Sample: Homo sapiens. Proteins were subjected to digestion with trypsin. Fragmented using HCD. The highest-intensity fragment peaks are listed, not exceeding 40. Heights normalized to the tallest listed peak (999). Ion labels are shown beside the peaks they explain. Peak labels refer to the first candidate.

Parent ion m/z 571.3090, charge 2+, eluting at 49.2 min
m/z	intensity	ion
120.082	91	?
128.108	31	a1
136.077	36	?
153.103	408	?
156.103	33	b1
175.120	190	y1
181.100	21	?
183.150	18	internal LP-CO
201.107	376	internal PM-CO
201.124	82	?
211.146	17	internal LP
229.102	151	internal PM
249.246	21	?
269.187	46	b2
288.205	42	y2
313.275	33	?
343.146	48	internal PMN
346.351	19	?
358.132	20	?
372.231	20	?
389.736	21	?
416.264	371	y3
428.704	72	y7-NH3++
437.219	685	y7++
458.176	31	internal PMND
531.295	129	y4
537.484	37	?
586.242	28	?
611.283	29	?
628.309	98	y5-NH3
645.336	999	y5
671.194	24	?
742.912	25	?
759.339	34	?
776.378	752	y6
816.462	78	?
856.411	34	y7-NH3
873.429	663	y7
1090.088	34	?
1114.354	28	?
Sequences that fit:
1. (ac)-LLPMNDQIR | confident, 99%
PTMs: acetylation on the N-terminus
Calculated mass: 1140.5961 Da
Share of listed intensity explained: 81%
Protein match: Uracil phosphoribosyltransferase homolog (UPRT, Q96BW1)
Position in protein: 112-120
Protein's organism: Homo sapiens
Order not fixed by the main ion series: none